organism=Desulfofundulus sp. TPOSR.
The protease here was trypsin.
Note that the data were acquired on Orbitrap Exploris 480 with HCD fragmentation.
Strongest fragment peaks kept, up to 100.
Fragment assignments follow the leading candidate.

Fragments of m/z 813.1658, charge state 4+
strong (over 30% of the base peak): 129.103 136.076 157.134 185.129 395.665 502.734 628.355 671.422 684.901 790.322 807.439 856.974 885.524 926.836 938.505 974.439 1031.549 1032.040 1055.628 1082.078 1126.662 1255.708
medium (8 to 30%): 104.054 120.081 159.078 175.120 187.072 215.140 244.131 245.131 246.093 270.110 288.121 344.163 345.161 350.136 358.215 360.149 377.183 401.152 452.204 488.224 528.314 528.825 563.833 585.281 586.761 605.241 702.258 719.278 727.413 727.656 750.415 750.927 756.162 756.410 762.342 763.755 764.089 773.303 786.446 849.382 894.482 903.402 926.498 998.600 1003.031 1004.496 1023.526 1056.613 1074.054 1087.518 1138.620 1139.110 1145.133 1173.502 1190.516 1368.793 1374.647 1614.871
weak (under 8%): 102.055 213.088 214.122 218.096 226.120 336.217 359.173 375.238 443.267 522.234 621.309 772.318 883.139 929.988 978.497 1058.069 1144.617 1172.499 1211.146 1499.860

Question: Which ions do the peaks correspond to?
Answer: y1 175.120, y3 375.238, y6 671.422, y6++ 336.217, y7 786.446, y8 885.524, y8++ 443.267, y9 998.600, y10 1055.628, y10++ 528.314, y11 1126.662, y11++ 563.833, y12 1255.708, y12++ 628.355, y13 1368.793, y13++ 684.901, y14++ 750.415, y15++ 807.439, y16++ 856.974, y17++ 938.505, y18++ 1003.031, y19++ 1031.549, y20++ 1082.078, y21++ 1138.620, b2 185.129, b6 585.281, b9 903.402, b10 974.439, b11 1087.518, b14 1374.647, y3-NH3 358.215, y17-NH3++ 929.988, a2 157.134, int(TG) 159.078, int(GE) 187.072, int(PD) 213.088, int(VN) 214.122, int(LT) 215.140, int(NM-CO) 218.096, int(MI) 245.131, int(NM) 246.093, int(PDG) 270.110, int(TGE) 288.121, int(VNM) 345.161, int(GEY) 350.136, int(NMI) 359.173, int(YVN) 377.183, int(PDGM) 401.152, int(PDGMGF) 605.241, imm E 102.055, imm M 104.054, imm F 120.081, imm Y 136.076

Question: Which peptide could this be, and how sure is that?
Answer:
  ALPDGMGFNALTGEYVNMIEAGIVDPAKVTR, confident, 99%

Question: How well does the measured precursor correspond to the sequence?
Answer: We calculate m/z 813.1625, so the error is +4.0 ppm.